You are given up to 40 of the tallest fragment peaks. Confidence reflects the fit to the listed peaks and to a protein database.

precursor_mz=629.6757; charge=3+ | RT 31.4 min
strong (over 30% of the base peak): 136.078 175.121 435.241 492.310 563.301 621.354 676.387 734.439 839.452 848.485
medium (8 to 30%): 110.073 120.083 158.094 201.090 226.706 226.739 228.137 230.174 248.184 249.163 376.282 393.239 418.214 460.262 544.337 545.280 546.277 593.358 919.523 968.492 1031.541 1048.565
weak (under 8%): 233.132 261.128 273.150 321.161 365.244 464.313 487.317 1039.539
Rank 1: [+229.1629]-YVELNAEYIQPYR (near certain)
Modified residues: a TMT 6/10/11-plex tag on the N-terminus
Elemental formula: C85[13C]4H132N19[15N]O25
Calculated mass: 1885.9777 Da
Mass error: +14.6 ppm
Explained intensity: 84%
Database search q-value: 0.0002
Stretches of unproven order: P11-Y12
Fragment assignments:
b3 621.354
imm. Y 136.078
y3 435.241
b4 734.439
y6 839.452
y5 676.387
b5 848.485
b2 492.310
y1 175.121
y4 563.301
intact tag 230.174
y3-17 418.214
b7 1048.565
b1 393.239
y7 968.492
y4-17 546.277
b6 919.523
internal LN 228.137
a3 593.358
internal AE 201.090
y1-17 158.094
b7-17 1031.541
y8 1039.539
a1 365.244
internal PY-28 233.132
y2-17 321.161
a2 464.313
internal PY 261.128

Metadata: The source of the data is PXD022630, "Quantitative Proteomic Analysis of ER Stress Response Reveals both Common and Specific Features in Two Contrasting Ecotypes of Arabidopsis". Source organism: Arabidopsis thaliana. Conditions of this sample: material: whole seedlings. The sample was digested using trypsin. Fragmentation was carried out by HCD, with Q Exactive as the instrument.